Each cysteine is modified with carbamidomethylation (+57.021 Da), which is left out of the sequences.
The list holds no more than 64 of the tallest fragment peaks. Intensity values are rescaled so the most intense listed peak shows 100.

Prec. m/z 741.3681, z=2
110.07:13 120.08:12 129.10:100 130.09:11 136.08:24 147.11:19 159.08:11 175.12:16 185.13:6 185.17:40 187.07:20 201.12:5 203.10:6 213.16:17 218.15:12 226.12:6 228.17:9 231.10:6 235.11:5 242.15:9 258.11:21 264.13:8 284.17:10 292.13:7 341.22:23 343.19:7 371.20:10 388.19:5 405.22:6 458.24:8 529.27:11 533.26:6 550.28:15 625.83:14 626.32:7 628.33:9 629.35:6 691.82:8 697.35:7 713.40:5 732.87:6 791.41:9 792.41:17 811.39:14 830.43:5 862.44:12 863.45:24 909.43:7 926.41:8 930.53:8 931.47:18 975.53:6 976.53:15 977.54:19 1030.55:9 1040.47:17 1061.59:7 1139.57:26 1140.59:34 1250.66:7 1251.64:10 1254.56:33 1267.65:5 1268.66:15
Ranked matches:
* VKDVNDNFPMFR (very strong)
Modifications: none
Elemental formula: C66H100N18O19S
Theoretical neutral mass: 1480.7133 Da
Mass error: +5.6 ppm
Bond coverage: 9 of 11
Taxon: Homo sapiens
Order taken from the database: P9-F11
Assignments: 120.08: immonium F | 175.12: y1 | 228.17: b2 | 343.19: b3 | 533.26: y4-17 | 550.28: y4 | 691.82: y11^2 | 697.35: y5 | 811.39: y6 | 926.41: y7 | 1040.47: y8 | 1254.56: y10

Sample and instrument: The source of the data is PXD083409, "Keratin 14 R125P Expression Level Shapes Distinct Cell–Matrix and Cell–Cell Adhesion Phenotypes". This sample is of Homo sapiens origin. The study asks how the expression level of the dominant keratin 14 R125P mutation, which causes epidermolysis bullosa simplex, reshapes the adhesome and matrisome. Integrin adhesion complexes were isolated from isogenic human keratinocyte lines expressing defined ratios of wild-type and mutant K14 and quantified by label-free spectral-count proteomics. Cleaved with trypsin. Instrument = Q Exactive HF.